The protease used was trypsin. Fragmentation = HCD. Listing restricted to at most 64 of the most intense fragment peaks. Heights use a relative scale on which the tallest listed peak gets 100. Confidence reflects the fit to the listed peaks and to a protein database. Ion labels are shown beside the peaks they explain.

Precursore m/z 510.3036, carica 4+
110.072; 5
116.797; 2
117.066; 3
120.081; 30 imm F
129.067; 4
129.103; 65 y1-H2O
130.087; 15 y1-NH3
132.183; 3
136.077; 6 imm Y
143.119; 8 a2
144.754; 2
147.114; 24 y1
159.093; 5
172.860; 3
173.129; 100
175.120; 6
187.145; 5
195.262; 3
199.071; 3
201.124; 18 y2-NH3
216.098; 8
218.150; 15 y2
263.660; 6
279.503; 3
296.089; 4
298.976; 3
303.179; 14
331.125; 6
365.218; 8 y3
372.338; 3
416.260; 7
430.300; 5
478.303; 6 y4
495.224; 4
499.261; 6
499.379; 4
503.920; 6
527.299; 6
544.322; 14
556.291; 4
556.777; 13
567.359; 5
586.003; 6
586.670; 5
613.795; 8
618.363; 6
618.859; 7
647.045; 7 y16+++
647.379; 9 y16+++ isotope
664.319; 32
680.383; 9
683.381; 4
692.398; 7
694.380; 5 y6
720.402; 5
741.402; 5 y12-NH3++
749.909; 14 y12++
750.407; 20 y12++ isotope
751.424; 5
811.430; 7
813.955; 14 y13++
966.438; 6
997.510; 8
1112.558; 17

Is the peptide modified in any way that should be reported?
No, there is none to report.

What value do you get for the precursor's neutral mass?
The m/z less the proton mass (1.00728), all multiplied by 4, is 2037.185 Da.

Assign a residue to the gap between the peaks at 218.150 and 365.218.
The distance between the peaks is 147.068, which fits the residue mass of phenylalanine (F), 147.068.

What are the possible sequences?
{"VAIKKLYRPFQSELFAK": "near certain, 99%"}

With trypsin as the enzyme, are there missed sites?
Missed cleavage count: 2; located after K4 and K5.

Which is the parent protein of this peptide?
Mitogen-activated protein kinase 12 (MAPK12, P53778), residues 53 to 69.

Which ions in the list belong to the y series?
y1, y2, y3, y4, y6, y12, y13 and y16.

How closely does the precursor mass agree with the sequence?
The theoretical m/z is 510.3017, which gives an error of +3.8 ppm.